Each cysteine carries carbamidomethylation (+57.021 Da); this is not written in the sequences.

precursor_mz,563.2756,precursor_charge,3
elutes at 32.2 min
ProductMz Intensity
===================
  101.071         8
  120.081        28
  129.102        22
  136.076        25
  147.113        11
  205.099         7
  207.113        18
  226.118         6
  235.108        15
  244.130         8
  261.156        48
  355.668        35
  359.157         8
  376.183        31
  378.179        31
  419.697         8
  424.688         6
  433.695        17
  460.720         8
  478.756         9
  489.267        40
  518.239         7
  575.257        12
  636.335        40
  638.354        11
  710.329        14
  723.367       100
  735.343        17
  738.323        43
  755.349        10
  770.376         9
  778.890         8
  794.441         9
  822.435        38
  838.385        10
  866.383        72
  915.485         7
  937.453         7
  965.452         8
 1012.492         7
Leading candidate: MTREGYQVSFLDNK (very strong, 99%)
PTMs: none | Intensity explained: 81% | Bond coverage: 11 of 13 | Neutral mass: 1686.805 Da
Marked peaks:
| m/z | ion |
|---|---|
| 147.113 | y1+ |
| 261.156 | y2+ |
| 376.183 | y3+ |
| 489.267 | y4+ |
| 636.335 | y5+ |
| 723.367 | y6+ |
| 822.435 | y7+ |
| 778.890 | y13++ |
| 518.239 | b4+ |
| 575.257 | b5+ |
| 738.323 | b6+ |
| 866.383 | b7+ |
| 433.695 | b7++ |
| 965.452 | b8+ |
| 129.102 | y1-H2O+ |
| 244.130 | y2-NH3+ |
| 359.157 | y3-NH3+ |
| 770.376 | y13-NH3++ |
| 424.688 | b7-H2O++ |
| 205.099 | a2+ |
| 710.329 | a6+ |
| 838.385 | a7+ |
| 937.453 | a8+ |
| 207.113 | internal SF-CO |
| 235.108 | internal SF |
| 101.071 | Imm-Q |
| 120.081 | Imm-F |
| 136.076 | Imm-Y |

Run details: The sample: run type: standard. Fragmentation used: HCD. The sample consists of synthetic peptides.